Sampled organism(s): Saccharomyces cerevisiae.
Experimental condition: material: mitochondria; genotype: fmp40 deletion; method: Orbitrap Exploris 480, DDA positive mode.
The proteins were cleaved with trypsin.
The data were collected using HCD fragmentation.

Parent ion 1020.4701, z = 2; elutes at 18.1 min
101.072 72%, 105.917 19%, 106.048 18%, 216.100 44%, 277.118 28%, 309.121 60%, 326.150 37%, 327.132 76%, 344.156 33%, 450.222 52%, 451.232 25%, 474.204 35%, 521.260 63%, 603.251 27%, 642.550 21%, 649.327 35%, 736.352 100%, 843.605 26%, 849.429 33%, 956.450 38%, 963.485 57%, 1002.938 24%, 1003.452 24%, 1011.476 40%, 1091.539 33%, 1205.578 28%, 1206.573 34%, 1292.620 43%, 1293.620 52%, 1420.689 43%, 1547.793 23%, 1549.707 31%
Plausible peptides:
  QSQFEQSNQNLSQASSEK, 0.99
Modifications: none
Molecular formula: C82H130N26O35
Calculated mass: 2038.9192 Da
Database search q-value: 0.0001
From protein: Cytochrome c oxidase assembly protein COX20, mitochondrial (COX20, Q04935)
Precursor neutral mass: 2038.926 Da
Fragment annotation: 101.072 -> a1, 216.100 -> b2, 277.118 -> internal FE, 326.150 -> b3-H2O, 327.132 -> b3-NH3, 344.156 -> b3, 450.222 -> y4, 474.204 -> b4-NH3, 521.260 -> y5, 603.251 -> b5-NH3, 649.327 -> y6, 736.352 -> y7, 849.429 -> y8, 956.450 -> y17++, 963.485 -> y9, 1011.476 -> precursor-H2O++, 1091.539 -> y10, 1205.578 -> y11, 1206.573 -> y11 isotope, 1292.620 -> y12, 1293.620 -> y12 isotope, 1420.689 -> y13, 1549.707 -> y14